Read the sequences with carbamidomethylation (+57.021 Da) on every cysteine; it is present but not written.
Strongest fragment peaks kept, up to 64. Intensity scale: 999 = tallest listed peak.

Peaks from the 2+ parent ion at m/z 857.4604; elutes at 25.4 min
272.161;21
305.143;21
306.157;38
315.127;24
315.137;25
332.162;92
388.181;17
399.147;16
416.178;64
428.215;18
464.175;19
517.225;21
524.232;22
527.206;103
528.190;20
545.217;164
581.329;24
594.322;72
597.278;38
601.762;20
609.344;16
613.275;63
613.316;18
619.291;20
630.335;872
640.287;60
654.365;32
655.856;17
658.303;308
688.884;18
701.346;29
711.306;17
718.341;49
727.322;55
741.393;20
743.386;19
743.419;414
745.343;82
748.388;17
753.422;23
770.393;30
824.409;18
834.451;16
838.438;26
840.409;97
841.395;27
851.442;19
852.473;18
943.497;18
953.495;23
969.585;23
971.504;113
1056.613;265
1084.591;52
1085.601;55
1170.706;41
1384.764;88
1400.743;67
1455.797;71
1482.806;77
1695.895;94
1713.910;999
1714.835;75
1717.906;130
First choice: TEGQEISLLLPNLMR (99%)
Mods: none
Explained intensity: 73%
Protein match: Peptidase M60 domain-containing protein (Amuc_0627, B2UPI7)
Measured neutral mass: 1712.906 Da
Order taken from the database: T1-Q4, P11-L13, M14-R15
Labelled peaks:
y2	306.157
internal EGQ	315.127
a4	388.181
b4-NH3	399.147
b4	416.178
internal GQEI	428.215
a5	517.225
b5-H2O	527.206
b5-NH3	528.190
b5	545.217
y5-NH3	613.316
y5	630.335
b6-H2O	640.287
b6	658.303
b7-H2O	727.322
y6	743.419
b7	745.343
b8-H2O	840.409
b8-NH3	841.395
a9	943.497
b9-H2O	953.495
y8	969.585
b9	971.504
y9	1056.613
b10	1084.591
b10 13C	1085.601
p	1713.910

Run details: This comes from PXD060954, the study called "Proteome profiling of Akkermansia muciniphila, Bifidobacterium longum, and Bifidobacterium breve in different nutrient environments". Sample from Akkermansia muciniphila ATCC BAA-835. Sample conditions: strain: ATCC BAA-835; treatment: monoculture; medium: BHI base medium; material: cell pellet; time: 24 h. The protein sample was treated with trypsin for digestion. Acquisition instrument: timsTOF Pro.